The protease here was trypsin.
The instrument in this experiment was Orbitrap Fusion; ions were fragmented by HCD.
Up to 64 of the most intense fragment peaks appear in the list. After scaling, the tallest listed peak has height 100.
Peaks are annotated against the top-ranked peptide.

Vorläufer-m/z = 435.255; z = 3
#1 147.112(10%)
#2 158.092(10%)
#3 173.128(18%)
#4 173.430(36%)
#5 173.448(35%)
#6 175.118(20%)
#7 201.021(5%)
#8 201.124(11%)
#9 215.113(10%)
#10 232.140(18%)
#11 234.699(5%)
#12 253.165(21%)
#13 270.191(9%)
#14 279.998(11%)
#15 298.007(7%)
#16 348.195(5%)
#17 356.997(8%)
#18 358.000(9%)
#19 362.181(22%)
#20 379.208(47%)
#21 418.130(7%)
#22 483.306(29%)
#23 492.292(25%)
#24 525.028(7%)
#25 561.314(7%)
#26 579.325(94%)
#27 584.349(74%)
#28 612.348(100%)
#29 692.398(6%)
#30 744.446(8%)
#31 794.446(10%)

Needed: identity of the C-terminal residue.
R (arginine).

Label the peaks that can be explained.
y1-17 at 158.092 | int(IS-28) at 173.128 | y1 at 175.118 | int(IS) at 201.124 | y2-17 at 215.113 | y2 at 232.140 | b2-17 at 253.165 | b2 at 270.191 | y3-17 at 362.181 | y3 at 379.208 | b4 at 483.306 | y4 at 492.292 | y5-18 at 561.314 | y5 at 579.325 | a5 at 584.349 | b5 at 612.348 | y6 at 692.398 | b7-18 at 794.446

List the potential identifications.
IRVNEISLFGR, probability 99%

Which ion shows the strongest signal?
m/z 612.348 is due to b5, that is, the first 5 residues (IRVNE), charge 1+.